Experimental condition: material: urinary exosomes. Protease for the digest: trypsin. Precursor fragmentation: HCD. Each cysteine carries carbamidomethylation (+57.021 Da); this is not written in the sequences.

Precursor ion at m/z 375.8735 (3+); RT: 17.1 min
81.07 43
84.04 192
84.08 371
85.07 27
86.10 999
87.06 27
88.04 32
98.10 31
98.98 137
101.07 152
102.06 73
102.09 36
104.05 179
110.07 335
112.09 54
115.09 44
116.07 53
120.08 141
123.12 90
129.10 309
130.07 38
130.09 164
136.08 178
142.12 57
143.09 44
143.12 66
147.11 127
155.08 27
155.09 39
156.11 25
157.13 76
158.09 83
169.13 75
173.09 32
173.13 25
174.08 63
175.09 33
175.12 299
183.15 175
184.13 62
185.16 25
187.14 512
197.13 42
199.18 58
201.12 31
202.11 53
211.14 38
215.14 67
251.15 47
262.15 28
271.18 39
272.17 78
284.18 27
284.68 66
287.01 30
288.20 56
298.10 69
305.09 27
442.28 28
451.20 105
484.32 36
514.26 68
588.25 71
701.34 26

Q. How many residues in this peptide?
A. Its length is 10 residues.

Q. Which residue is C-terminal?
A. Lysine, symbol K.

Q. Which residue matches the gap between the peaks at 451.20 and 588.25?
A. The separation is 137.05, consistent with histidine (H) at residue mass 137.06.

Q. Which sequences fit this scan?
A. TLLPLHCGSK
Conf.: 99%

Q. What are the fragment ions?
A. 86.10 imm. L/I; 187.14 a2; 84.08 imm. K-NH3; 110.07 imm. H; 129.10 y1-H2O; 130.09 y1-NH3; 147.11 y1; 451.20 y4; 588.25 y5; 215.14 b2; 197.13 b2-H2O; 305.09 int CGS; 701.34 y6

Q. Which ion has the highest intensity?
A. That peak, m/z 86.10, is imm. L/I: the immonium ion of leucine or isoleucine.

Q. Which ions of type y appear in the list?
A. y1, y4, y5 and y6.

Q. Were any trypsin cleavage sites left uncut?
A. The peptide contains none.

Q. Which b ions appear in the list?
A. b2.